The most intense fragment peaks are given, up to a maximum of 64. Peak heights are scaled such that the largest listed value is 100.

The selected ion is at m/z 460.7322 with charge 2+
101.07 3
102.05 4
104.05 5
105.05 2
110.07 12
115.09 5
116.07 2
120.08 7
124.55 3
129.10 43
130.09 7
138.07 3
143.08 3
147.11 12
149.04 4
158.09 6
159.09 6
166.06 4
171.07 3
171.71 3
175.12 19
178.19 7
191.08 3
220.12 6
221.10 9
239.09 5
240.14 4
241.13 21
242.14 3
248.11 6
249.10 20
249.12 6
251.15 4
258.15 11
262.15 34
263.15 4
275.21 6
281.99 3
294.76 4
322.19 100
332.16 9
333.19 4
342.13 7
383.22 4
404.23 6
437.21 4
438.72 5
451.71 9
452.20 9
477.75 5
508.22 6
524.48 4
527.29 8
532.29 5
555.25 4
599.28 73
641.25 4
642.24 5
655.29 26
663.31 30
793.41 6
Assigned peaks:
175.12 → y1
322.19 → y2
437.21 → y3
663.31 → y5
332.16 → y5(2+)
258.15 → b2
599.28 → b5
158.09 → y1-17
241.13 → b2-17
342.13 → PED internal
102.05 → immonium E
120.08 → immonium F
Possible identities:
- TRPEDFR	high, 95%
Modified residues: none
Formula: C39H61N13O13
Precursor mass error: -1.4 ppm
Explained intensity: 45%
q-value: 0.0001
Protein: Insulin receptor (INSR, P06213)
Position in protein: 68-74
Taxon: Homo sapiens

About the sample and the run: The biological material was derived from Homo sapiens. Digest: trypsin. Tandem mass spectra were obtained on Orbitrap Fusion Lumos.